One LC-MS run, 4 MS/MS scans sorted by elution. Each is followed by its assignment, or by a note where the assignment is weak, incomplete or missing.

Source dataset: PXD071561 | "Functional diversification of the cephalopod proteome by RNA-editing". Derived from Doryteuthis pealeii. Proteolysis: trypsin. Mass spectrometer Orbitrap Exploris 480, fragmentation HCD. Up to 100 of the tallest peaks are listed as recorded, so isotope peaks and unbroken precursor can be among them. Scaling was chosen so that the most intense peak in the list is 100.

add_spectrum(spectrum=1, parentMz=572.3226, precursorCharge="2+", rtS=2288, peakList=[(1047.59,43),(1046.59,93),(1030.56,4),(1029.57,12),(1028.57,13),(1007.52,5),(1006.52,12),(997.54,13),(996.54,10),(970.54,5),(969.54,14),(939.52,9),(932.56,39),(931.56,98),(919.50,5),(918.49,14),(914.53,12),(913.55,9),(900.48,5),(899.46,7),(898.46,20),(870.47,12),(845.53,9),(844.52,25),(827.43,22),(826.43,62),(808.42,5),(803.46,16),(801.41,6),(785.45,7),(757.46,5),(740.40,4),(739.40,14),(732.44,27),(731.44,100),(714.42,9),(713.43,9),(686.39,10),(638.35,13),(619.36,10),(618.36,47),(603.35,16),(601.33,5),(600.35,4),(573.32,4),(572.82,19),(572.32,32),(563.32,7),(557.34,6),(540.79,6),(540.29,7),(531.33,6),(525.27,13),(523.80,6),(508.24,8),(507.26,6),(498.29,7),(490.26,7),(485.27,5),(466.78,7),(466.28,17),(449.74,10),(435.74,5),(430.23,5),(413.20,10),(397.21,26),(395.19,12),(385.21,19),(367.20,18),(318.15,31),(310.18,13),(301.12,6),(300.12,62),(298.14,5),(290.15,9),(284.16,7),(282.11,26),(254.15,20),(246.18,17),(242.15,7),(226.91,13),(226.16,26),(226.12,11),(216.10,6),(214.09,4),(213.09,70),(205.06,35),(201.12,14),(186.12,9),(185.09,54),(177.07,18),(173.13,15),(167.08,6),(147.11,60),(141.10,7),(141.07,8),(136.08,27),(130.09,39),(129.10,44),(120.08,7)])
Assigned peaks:
ion	m/z
y1	147.11
y2	246.18
y4	531.33
y5	618.36
y6	731.44
y7	844.52
y8	931.56
y8++	466.28
y9	1046.59
y9++	523.80
b2	213.09
b3	300.12
b4	413.20
b8	898.46
b8++	449.74
b9	997.54
y1-H2O	129.10
y1-NH3	130.09
y5-H2O	600.35
y5-NH3	601.33
y6-H2O	713.43
y6-NH3	714.42
y8-H2O	913.55
y8-NH3	914.53
y9-H2O	1028.57
b3-H2O	282.11
b4-H2O	395.19
b9-H2O++	490.26
a2	185.09
a4	385.21
a8	870.47
a9	969.54
precursor-H2O++	563.32
precursor++	572.32
internal SI-CO	173.13
internal SI	201.12
b2 iso1	214.09
b3 iso1	301.12
y8++ iso1	466.78
precursor++ iso1	572.82
precursor++ iso2	573.32
y5 iso1	619.36
y6 iso1	732.44
y7 iso1	845.53
b8 iso1	899.46
b8 iso2	900.48
y8 iso1	932.56
a9 iso1	970.54
y9 iso1	1047.59
Candidate: PDSILSREVK - 0.99

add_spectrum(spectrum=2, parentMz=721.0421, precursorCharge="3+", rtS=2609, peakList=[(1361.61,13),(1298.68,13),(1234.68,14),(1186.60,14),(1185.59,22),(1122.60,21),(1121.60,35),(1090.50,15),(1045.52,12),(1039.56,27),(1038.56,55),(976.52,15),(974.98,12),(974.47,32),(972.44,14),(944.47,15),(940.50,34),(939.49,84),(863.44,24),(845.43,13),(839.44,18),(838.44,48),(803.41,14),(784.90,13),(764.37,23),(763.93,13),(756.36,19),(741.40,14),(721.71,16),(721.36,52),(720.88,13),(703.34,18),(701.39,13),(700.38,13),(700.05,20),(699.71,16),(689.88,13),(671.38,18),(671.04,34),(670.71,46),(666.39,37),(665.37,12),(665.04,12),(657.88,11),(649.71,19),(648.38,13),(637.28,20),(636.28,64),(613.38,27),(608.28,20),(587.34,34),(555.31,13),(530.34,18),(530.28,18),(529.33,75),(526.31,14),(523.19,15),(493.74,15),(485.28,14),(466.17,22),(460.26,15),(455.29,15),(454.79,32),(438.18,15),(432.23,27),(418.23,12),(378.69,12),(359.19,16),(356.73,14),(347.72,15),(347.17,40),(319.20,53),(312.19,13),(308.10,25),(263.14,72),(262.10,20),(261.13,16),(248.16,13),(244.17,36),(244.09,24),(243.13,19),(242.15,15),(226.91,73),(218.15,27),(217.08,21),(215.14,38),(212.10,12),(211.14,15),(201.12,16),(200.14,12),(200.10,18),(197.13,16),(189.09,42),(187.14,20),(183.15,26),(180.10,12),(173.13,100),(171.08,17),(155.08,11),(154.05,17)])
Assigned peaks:
ion	m/z
y2	218.15
y3	319.20
y5	529.33
y6	666.39
y8	838.44
y9	939.49
y10	1038.56
y11	1185.59
y12	1298.68
y19+++	670.71
b2	308.10
b4	466.17
b5	523.19
b6	636.28
b7	764.37
b8	863.44
b8++	432.23
b9	976.52
y2-H2O	200.14
y2-NH3	201.12
y6-H2O	648.38
y11-CH4SO	1121.60
y12-CH4SO	1234.68
b8-H2O	845.43
a4	438.18
a6	608.28
precursor-CH4SO+++	699.71
internal AGI	242.15
internal PIT	312.19
y5 iso1	530.34
b6 iso1	637.28
y19+++ iso1	671.04
y19+++ iso2	671.38
precursor-CH4SO+++ iso1	700.05
precursor-CH4SO+++ iso2	700.38
y8 iso1	839.44
y9 iso1	940.50
y10 iso1	1039.56
y11-CH4SO iso1	1122.60
y11 iso1	1186.60
Candidate: C(+47.98)RSAGIKVIM(+15.99)VTGDHPITAK - 0.85; alternatively none of these - 0.15

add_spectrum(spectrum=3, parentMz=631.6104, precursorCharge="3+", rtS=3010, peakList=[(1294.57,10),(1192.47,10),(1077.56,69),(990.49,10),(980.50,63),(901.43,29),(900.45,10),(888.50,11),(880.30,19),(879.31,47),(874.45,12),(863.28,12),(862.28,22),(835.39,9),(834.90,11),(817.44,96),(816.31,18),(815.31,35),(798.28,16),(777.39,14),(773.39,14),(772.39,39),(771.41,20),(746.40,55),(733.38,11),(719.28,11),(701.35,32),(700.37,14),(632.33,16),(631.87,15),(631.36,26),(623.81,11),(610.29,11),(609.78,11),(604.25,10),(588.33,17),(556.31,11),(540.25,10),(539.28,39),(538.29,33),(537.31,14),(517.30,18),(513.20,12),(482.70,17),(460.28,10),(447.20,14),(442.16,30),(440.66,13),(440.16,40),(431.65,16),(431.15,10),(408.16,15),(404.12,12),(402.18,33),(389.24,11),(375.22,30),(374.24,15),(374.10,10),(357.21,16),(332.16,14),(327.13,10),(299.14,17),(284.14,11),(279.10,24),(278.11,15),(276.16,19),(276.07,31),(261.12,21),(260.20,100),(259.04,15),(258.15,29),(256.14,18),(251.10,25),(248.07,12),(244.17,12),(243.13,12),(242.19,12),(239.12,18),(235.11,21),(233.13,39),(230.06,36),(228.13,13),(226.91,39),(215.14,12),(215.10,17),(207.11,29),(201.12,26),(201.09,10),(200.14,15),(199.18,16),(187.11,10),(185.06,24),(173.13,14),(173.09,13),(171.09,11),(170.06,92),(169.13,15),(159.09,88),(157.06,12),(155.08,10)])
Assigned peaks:
ion	m/z
y2	260.20
y3	375.22
y4	538.29
y5	701.35
y6	772.39
y7	901.43
b2	276.07
b3	404.12
b7	879.31
b7++	440.16
b10	1192.47
y2-H2O	242.19
y3-H2O	357.21
b7-CH4SO	815.31
b7-NH3	862.28
b7-H2O++	431.15
b7-NH3++	431.65
a2	248.07
internal YYN(+0.98)	442.16
internal AYYN(+0.98)	513.20
b7++ iso1	440.66
y6 iso1	773.39
b7-CH4SO iso1	816.31
b7-NH3 iso1	863.28
Candidate: C(+57.02)DQM(+15.99)RGDIEAYYN(+0.98)LK - 0.95

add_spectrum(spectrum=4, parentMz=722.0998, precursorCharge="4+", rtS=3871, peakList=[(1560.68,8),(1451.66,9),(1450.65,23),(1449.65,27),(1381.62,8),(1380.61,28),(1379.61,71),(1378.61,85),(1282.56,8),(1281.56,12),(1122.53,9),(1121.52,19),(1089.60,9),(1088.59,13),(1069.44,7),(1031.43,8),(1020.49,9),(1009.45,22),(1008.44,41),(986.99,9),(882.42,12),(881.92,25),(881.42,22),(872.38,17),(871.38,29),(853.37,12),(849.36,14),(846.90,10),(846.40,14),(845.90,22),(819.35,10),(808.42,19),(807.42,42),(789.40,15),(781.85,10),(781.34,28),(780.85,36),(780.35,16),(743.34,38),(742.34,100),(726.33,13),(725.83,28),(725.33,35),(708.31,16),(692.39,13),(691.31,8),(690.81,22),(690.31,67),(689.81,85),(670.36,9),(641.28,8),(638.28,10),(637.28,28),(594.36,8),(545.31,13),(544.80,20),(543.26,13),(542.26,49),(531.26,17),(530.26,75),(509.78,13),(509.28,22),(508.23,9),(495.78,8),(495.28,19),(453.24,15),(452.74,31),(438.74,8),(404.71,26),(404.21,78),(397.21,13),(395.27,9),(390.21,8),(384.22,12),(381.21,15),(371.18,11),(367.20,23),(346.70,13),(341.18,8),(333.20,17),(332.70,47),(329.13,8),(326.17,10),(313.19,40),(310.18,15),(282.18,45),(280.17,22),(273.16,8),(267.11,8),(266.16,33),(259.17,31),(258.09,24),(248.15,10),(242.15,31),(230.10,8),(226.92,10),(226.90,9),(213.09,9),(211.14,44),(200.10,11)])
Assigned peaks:
ion	m/z
y2	310.18
y3	367.20
y4	530.26
y6	742.34
y7	871.38
y8	1008.44
y9	1121.52
y10	1281.56
y10++	641.28
y11	1378.61
y11++	689.81
y12	1449.65
y12++	725.33
y14++	845.90
y15++	881.42
b2	266.16
y7-H2O	853.37
y13-NH3	1560.68
y13-H2O++	780.35
y13-NH3++	780.85
b2-H2O	248.15
internal QA	200.10
internal PL	211.14
internal DP	213.09
internal PC(+57.02)-CO	230.10
internal KP(+15.99)	242.15
internal PC(+57.02)	258.09
internal HE	267.11
internal PLA	282.18
internal ALQ	313.19
internal DPL	326.17
internal APC(+57.02)	329.13
internal PC(+57.02)L	371.18
internal ALQA	384.22
internal PLAL	395.27
internal DPLA	397.21
internal PC(+57.02)LH	508.23
internal PLALQA	594.36
internal PC(+57.02)LHE	637.28
y4 iso1	531.26
internal PC(+57.02)LHE iso1	638.28
y11++ iso1	690.31
y11++ iso2	690.81
y11++ iso3	691.31
y12++ iso1	725.83
y12++ iso2	726.33
y6 iso1	743.34
y13-NH3++ iso1	781.34
y13-NH3++ iso2	781.85
y14++ iso1	846.40
y14++ iso2	846.90
y7 iso1	872.38
y15++ iso1	881.92
y15++ iso2	882.42
y8 iso1	1009.45
y9 iso1	1122.53
y10 iso1	1282.56
y11 iso1	1379.61
y11 iso2	1380.61
y11 iso3	1381.62
y12 iso1	1450.65
y12 iso2	1451.66
Candidate: HKP(+15.99)C(+57.02)LFDPLALQAPC(+57.02)LHEPDYGYK - 0.70; alternatively none of these - 0.30